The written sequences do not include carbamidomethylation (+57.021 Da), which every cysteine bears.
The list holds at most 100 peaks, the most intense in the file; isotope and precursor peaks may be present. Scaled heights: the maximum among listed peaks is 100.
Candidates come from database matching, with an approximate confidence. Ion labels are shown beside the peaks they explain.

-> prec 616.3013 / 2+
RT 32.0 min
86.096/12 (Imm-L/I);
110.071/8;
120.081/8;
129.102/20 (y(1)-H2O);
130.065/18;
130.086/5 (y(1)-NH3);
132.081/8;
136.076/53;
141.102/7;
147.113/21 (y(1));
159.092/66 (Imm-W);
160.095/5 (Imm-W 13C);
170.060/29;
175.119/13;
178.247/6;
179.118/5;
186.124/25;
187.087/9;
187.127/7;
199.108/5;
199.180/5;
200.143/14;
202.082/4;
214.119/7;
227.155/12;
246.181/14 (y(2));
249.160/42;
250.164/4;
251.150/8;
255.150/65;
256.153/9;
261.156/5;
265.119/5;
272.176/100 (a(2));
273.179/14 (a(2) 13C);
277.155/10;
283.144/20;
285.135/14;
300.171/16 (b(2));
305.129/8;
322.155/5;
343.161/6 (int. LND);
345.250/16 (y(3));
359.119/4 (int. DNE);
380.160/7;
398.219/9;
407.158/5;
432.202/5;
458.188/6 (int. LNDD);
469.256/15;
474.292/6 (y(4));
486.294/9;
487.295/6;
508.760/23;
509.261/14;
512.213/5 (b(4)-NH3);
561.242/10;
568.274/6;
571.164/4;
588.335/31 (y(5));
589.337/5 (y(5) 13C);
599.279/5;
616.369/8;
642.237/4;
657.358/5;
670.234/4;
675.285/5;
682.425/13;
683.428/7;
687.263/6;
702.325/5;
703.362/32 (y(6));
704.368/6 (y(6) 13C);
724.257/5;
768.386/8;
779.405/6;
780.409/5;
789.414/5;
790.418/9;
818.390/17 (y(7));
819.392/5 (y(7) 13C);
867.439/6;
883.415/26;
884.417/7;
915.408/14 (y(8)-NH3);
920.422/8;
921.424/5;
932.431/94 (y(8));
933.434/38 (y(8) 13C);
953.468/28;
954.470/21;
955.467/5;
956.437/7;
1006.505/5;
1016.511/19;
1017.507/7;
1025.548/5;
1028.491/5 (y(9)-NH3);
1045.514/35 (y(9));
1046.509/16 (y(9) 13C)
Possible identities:
  WLNDDNEVVK [99%]
Precursor error: -0.0 ppm; Share of listed intensity explained: 43%; Backbone bonds with an ion: 9 of 9; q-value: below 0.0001; Precursor neutral mass: 1230.588 Da; Order taken from the database: none

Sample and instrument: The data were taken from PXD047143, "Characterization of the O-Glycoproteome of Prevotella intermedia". The sample analysed here came from Prevotella intermedia ATCC 25611 = DSM 20706. The sample: strain: ATCC 25611. Proteins were digested with trypsin. Mass spectrometer: Orbitrap Fusion Lumos.